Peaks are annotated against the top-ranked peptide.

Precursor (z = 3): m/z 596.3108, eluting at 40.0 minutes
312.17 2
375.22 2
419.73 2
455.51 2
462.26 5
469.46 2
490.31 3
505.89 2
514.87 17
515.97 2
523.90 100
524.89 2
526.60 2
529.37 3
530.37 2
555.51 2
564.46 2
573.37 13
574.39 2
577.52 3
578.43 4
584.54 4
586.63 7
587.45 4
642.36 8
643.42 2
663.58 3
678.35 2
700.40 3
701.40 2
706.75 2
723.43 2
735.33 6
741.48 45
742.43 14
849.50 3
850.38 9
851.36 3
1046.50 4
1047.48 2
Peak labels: y3 at 375.22; y4 at 462.26; y6 at 678.35; y7 at 735.33; y8 at 850.38; y10 at 1046.50; y10²⁺ at 523.90; b5 at 529.37; b6 at 642.36; b7 at 741.48; b11²⁺ at 555.51; b13²⁺ at 663.58; y10-H2O²⁺ at 514.87; y16-H2O²⁺ at 849.50; b3-NH3 at 312.17; b7-H2O at 723.43; y11²⁺ or y5-H2O at 573.37; b6 M+1 at 643.42; y8 M+1 at 851.36; y10 M+1 at 1047.48
Candidates:
  AKESILVPVDGSESAER 0.99
Monoisotopic mass: 1785.9109 Da
Cleavages seen: 8 of 16
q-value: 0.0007
Neutral mass: 1785.911 Da

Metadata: The protease used was trypsin. The instrument in this experiment was LTQ Orbitrap Velos; ions were fragmented by CID. The fragment scans are low resolution (about ±0.5 m/z).